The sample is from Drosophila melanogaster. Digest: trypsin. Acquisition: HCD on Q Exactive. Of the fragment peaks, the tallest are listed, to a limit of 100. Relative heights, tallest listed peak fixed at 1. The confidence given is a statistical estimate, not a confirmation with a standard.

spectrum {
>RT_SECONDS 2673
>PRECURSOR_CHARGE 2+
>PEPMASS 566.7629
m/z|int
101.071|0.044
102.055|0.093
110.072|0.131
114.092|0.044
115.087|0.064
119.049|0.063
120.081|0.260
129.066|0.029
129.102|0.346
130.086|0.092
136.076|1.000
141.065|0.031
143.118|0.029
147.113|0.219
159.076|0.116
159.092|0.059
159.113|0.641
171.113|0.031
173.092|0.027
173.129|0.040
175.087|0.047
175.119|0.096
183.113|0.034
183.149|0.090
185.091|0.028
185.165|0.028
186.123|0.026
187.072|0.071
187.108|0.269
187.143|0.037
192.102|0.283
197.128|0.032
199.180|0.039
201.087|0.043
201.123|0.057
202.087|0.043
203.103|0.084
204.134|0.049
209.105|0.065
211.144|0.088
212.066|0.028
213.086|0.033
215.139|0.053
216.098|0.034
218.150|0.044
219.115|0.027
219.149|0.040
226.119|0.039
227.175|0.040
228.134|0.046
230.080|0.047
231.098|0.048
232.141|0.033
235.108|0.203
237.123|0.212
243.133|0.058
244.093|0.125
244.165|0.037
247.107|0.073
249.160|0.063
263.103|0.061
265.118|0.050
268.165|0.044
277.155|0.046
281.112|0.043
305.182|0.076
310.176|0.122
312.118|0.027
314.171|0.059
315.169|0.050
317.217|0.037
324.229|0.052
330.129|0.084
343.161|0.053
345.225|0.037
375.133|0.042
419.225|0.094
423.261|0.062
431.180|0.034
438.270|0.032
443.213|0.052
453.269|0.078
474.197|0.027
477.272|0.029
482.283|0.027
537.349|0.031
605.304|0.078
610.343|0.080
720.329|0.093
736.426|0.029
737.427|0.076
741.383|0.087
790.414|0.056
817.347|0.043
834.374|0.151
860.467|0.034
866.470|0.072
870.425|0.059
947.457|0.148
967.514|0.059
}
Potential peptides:
* DFEMGAHLGR - 90%
Formula: C48H73N15O15S
Monoisotopic mass: 1131.5131 Da
Explained intensity: 14%
Backbone bonds with an ion: 7 of 9
Protein's organism: Drosophila melanogaster
Neutral mass: 1131.511 Da
Order not fixed by the main ion series: D1-F2, G5-A6
Labelled peaks:
| m/z | ion |
|---|---|
| 120.081 | immonium F |
| 235.108 | a2 |
| 110.072 | immonium H |
| 175.119 | y1 |
| 102.055 | immonium E |
| 741.383 | y7 |
| 610.343 | y6 |
| 263.103 | b2 |
| 870.425 | y8 |
| 345.225 | y3 |
| 232.141 | y2 |
| 482.283 | y4 |